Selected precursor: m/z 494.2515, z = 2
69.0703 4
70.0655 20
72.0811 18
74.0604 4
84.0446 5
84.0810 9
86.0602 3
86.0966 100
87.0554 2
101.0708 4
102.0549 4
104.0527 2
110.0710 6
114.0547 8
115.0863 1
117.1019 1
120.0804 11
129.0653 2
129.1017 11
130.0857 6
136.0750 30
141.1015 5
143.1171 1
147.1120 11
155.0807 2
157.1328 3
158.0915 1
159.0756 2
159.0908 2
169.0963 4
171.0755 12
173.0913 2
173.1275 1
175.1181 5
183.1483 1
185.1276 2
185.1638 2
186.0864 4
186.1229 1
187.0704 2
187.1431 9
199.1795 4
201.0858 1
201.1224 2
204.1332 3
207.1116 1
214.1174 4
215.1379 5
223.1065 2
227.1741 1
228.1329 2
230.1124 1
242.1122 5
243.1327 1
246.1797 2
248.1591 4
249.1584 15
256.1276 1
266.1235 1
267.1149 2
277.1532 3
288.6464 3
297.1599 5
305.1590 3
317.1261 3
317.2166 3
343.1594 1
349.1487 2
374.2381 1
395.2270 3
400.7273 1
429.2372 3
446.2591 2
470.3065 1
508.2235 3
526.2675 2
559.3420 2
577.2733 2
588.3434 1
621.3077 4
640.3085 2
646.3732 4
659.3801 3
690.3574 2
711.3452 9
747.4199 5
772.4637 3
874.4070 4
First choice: IYANMFTK (prob. 0.99)
PTMs: none
Mass error: -1.1 ppm
Bond coverage: 7 of 7
Protein: peptidylprolyl isomerase (FKBP4, A0A671VNT5)
Location: 406-413
Taxon: Sparus aurata
Observed mass: 986.488 Da
Residues the ladder does not order: none
Annotation:
immonium L/I: 86.0966
immonium Y: 136.0750
a2: 249.1584
y1-H2O: 129.1017
y1: 147.1120
immonium F: 120.0804
y6: 711.3452
immonium K-NH3: 84.0810
y1-NH3: 130.0857
y7: 874.4070
y2: 248.1591
AN internal: 186.0864
immonium T: 74.0604
ANM internal: 317.1261
y3: 395.2270
b2: 277.1532
YAN internal: 349.1487
immonium M: 104.0527
immonium N: 87.0554
y5: 640.3085
y4: 526.2675
AN-CO internal: 158.0915

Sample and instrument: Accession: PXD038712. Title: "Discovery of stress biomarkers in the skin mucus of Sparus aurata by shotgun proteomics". The analysed material came from Sparus aurata. Conditions of this sample: material: skin mucus; treatment: hypoxia. Proteolysis: trypsin. For these measurements the instrument was Q Exactive.